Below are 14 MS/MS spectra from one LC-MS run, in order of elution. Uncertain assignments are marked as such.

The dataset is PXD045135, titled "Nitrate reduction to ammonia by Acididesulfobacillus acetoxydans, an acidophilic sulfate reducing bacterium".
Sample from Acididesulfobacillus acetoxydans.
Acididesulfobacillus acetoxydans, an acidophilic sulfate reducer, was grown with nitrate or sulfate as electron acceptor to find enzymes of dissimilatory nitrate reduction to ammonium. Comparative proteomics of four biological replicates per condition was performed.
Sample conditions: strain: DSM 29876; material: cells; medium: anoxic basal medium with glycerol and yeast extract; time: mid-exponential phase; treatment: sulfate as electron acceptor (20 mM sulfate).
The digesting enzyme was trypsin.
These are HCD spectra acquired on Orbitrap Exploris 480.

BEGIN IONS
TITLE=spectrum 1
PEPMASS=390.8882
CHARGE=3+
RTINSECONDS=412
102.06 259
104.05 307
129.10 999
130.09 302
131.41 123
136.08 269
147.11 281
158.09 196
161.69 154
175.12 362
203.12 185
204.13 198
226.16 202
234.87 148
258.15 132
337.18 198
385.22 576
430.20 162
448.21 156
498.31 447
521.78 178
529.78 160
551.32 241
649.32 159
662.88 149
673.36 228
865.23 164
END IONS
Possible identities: unknown

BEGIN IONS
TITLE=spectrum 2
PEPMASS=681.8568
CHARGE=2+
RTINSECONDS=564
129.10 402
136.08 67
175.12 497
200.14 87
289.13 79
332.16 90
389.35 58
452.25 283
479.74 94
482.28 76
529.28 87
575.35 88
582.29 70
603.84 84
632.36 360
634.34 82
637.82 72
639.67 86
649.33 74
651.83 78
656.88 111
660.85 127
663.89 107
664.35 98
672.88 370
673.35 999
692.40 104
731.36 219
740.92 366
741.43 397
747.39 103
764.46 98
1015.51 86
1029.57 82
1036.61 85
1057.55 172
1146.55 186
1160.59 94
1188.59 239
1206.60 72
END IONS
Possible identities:
#1 AKMERDNLVMR [99%]
Mods: none; Precursor mass error: +6.1 ppm; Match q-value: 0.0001
Explained peaks:
| m/z | ion |
|---|---|
| 175.12 | y1 |
| 632.36 | y5 |
| 747.39 | y6 |
| 452.25 | y7^2 |
| 582.29 | y9^2 |
| 200.14 | b2 |
| 731.36 | b6 |
| 479.74 | b8^2 |
| 1057.55 | b9 |
| 529.28 | b9^2 |
| 1188.59 | b10 |
| 289.13 | y2-NH3 |
| 1015.51 | y8-NH3 |
| 1146.55 | y9-NH3 |
| 673.35 | prec-NH3^2 |

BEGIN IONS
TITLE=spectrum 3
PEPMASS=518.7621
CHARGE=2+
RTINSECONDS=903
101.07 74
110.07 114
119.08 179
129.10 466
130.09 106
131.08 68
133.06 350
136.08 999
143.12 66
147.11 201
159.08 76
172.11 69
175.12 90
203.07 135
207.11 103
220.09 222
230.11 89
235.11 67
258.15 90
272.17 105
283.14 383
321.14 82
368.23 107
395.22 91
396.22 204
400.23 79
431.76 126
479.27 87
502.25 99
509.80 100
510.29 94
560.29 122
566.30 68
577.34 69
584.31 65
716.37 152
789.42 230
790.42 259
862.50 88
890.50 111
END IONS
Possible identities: none found

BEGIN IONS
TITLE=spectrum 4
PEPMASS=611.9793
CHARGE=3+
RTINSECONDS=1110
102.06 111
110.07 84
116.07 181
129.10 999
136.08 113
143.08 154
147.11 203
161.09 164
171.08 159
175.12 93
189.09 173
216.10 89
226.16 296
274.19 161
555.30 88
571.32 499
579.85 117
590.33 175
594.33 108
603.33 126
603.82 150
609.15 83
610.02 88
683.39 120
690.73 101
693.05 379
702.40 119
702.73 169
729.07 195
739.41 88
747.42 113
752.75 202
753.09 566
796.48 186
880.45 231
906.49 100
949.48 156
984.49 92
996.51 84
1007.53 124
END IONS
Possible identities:
#1 VYIHVADADM[+15.9949]LTDARK [90%]
Mods: oxidation on M10; Precursor mass error: +3.8 ppm; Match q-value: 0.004
Explained peaks:
| m/z | ion |
|---|---|
| 147.11 | y1 |
| 590.33 | y5 |
| 683.39 | b6 |
| 984.49 | b9 |
| 129.10 | y1-H2O |
| 594.33 | b5-H2O |
| 110.07 | imm. H |
| 136.08 | imm. Y |

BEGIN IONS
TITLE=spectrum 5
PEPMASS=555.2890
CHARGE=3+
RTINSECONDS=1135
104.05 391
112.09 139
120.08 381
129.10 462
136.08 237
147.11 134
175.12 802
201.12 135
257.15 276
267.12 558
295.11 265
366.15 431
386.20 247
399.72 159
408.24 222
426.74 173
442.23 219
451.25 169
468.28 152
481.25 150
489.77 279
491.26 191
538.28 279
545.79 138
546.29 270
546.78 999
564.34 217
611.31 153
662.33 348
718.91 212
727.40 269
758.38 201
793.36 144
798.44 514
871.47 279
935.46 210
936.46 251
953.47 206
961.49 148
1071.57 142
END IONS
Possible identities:
#1 KGEPQAFLMGNSATGR [90%]
Mods: none; Precursor mass error: +18.2 ppm; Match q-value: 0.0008
Explained peaks:
| m/z | ion |
|---|---|
| 175.12 | y1 |
| 491.26 | y5 |
| 662.33 | y7 |
| 793.36 | y8 |
| 611.31 | b6 |
| 758.38 | b7 |
| 871.47 | b8 |
| 104.05 | imm. M |
| 112.09 | imm. R-NH3 |
| 120.08 | imm. F |

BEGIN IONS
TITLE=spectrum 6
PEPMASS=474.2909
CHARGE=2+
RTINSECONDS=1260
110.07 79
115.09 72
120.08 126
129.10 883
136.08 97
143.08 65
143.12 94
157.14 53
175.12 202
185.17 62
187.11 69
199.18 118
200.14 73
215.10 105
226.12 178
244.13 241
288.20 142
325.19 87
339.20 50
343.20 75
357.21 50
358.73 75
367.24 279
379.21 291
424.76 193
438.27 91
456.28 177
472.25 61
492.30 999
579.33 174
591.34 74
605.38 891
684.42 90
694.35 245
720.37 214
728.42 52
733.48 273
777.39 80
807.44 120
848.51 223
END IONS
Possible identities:
#1 SIAAFK[+42.0106]LR [25%]
#2 other [75%]
Explained peaks:
| m/z | ion |
|---|---|
| 175.12 | y1 |
| 288.20 | y2 |
| 605.38 | y4 |
| 343.20 | b4 |
| 325.19 | b4-H2O |
| 472.25 | b5-H2O |
| 120.08 | imm. F |
| 143.12 | imm. K(ac) |

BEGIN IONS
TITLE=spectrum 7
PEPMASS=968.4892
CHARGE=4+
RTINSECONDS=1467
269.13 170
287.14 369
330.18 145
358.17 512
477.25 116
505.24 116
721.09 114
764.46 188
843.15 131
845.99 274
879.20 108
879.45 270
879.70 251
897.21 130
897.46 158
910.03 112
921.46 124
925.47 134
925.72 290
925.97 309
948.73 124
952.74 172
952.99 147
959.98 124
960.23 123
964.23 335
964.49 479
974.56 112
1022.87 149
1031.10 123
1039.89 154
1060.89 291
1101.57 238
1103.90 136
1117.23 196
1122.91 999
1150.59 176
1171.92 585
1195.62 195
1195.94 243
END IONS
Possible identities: not identified

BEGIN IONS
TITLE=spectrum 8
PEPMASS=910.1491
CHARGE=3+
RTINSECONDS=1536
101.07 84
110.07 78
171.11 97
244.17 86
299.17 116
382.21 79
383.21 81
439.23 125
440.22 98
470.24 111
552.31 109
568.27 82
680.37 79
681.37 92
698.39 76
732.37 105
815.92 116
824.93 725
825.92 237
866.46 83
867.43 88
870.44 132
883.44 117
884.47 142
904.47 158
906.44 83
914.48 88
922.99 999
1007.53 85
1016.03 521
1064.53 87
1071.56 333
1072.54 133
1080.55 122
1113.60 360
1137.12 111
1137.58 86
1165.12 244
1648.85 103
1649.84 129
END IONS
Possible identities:
#1 LGTQGLQWPVPTAEHPGTKFLHEGK [90%]
Mods: none; Precursor mass error: +4.5 ppm; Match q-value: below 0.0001
Explained peaks:
| m/z | ion |
|---|---|
| 470.24 | y4 |
| 1113.60 | y10 |
| 1648.85 | y15 |
| 824.93 | y15^2 |
| 922.99 | y17^2 |
| 1016.03 | y18^2 |
| 1165.12 | y21^2 |
| 171.11 | b2 |
| 698.39 | b7 |
| 884.47 | b8 |
| 815.92 | y15-H2O^2 |
| 914.48 | y17-NH3^2 |
| 1007.53 | y18-NH3^2 |
| 1071.56 | y19-NH3^2 |
| 382.21 | b4-H2O |
| 439.23 | b5-H2O |
| 440.22 | b5-NH3 |
| 552.31 | b6-H2O |
| 866.46 | b8-H2O |
| 244.17 | a3 |
| 904.47 | prec-NH3^3 |
| 299.17 | int(QGL) |
| 383.21 | int(WPV) |
| 101.07 | imm. Q |
| 110.07 | imm. H |

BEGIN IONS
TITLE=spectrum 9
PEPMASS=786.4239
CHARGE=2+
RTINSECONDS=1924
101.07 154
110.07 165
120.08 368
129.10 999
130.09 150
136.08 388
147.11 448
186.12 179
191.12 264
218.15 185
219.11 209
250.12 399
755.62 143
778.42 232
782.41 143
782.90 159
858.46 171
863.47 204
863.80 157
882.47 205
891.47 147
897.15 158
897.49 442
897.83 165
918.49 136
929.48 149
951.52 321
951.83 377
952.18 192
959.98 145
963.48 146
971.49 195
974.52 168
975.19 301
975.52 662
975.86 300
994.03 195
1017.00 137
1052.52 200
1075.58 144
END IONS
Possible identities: none found

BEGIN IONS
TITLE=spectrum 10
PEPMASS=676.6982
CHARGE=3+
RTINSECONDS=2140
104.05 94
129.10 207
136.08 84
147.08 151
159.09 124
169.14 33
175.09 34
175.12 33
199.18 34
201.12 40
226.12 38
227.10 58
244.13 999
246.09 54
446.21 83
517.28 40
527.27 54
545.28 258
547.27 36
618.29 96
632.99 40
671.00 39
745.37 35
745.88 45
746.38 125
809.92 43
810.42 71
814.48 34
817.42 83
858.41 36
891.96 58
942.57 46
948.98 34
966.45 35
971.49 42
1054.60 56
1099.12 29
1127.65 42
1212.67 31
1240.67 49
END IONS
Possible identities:
#1 AMDKVPTDIKSLVEAWPQ [90%]
Mods: none; Precursor mass error: +16.3 ppm; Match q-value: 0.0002
Explained peaks:
| m/z | ion |
|---|---|
| 147.08 | y1 |
| 244.13 | y2 |
| 446.21 | b4 |
| 545.28 | b5 |
| 858.41 | b8 |
| 971.49 | b9 |
| 226.12 | y2-H2O |
| 227.10 | y2-NH3 |
| 527.27 | b5-H2O |
| 175.09 | a2 |
| 517.28 | a5 |
| 201.12 | int(SL) |
| 104.05 | imm. M |
| 159.09 | imm. W |

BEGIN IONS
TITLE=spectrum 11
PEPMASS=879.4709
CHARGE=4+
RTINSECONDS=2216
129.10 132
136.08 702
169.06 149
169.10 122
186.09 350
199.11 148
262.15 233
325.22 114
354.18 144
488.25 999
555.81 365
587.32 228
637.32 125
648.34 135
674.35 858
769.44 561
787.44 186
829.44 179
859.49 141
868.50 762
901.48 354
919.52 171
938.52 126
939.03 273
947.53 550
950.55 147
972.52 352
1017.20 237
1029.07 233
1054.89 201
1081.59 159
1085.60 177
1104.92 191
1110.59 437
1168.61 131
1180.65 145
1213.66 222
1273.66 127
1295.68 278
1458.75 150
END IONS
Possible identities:
#1 ANPALLDRVMVDYYGTPTPVKQLANLSVPESR [99%]
Mods: none; Precursor mass error: +7.3 ppm; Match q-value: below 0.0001
Explained peaks:
| m/z | ion |
|---|---|
| 262.15 | y2 |
| 488.25 | y4 |
| 587.32 | y5 |
| 674.35 | y6 |
| 787.44 | y7 |
| 901.48 | y8 |
| 972.52 | y9 |
| 1085.60 | y10 |
| 1213.66 | y11 |
| 769.44 | y14^2 |
| 868.50 | y16^2 |
| 947.53 | y18^2 |
| 1029.07 | y19^2 |
| 1110.59 | y20^2 |
| 186.09 | b2 |
| 354.18 | b4 |
| 950.55 | b9 |
| 1081.59 | b10 |
| 1180.65 | b11 |
| 1295.68 | b12 |
| 648.34 | b12^2 |
| 1458.75 | b13 |
| 859.49 | y16-H2O^2 |
| 938.52 | y18-H2O^2 |
| 169.06 | b2-NH3 |
| 169.10 | int(PA) |
| 199.11 | int(TP) |
| 325.22 | int(PVK) |
| 136.08 | imm. Y |
| 939.03 | y18-H2O^2 iso1 |

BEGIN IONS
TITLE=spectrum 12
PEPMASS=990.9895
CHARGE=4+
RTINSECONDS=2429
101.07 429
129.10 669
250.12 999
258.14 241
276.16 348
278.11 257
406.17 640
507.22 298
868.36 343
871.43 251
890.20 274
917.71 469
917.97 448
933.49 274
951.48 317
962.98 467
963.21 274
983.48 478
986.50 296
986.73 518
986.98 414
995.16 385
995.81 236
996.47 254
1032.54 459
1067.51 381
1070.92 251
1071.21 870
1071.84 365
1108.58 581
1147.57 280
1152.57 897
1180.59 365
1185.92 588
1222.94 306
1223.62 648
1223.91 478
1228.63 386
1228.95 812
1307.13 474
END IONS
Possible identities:
#1 NYQTMLDLNAGKGPVYMRTEEAIANLAKQYEGDEK [90%]
Mods: none; Precursor mass error: +6.4 ppm; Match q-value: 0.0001
Explained peaks:
| m/z | ion |
|---|---|
| 276.16 | y2 |
| 868.36 | y7 |
| 996.47 | y8 |
| 1067.51 | y9 |
| 1180.59 | y10 |
| 871.43 | y23^3 |
| 1032.54 | y28^3 |
| 1108.58 | y30^3 |
| 1185.92 | y32^3 |
| 1228.63 | y33^3 |
| 278.11 | b2 |
| 406.17 | b3 |
| 507.22 | b4 |
| 129.10 | y1-H2O |
| 258.14 | y2-H2O |
| 250.12 | a2 |
| 986.50 | prec-H2O^4 |
| 986.73 | prec-NH3^4 |
| 101.07 | imm. Q |
| 986.98 | prec-NH3^4 iso1 |

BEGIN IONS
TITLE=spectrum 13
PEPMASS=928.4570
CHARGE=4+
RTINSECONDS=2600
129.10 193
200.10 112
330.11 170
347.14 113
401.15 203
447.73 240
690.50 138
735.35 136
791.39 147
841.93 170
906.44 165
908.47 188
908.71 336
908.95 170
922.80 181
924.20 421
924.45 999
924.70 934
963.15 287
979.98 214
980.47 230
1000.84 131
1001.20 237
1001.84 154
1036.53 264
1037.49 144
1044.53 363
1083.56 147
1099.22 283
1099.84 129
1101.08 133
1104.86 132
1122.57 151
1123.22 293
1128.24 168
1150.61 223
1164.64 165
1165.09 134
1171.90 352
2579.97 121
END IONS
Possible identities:
#1 [-17.0265]-QAM[+15.9949]AYM[+15.9949]LDEDTVKKLFETIAPQYDGRQGGYTR [90%]
Mods: cyclisation to pyroglutamate on the N-terminus, oxidation on M3 and oxidation on M6; Precursor mass error: +16.1 ppm; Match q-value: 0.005
Explained peaks:
| m/z | ion |
|---|---|
| 447.73 | y8^2 |
| 791.39 | y14^2 |
| 841.93 | y15^2 |
| 906.44 | y16^2 |
| 979.98 | y17^2 |
| 1036.53 | y18^2 |
| 963.15 | y25^3 |
| 1000.84 | y26^3 |
| 330.11 | b3 |
| 401.15 | b4 |
| 924.20 | prec-NH3^4 |
| 924.45 | prec-NH3^4 iso1 |
| 924.70 | prec-NH3^4 iso2 |

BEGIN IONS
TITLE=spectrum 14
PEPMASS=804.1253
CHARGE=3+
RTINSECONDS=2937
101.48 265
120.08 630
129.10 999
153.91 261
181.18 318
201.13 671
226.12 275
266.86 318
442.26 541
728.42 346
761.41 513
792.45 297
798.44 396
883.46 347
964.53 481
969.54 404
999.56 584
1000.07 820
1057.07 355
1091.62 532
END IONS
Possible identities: unassigned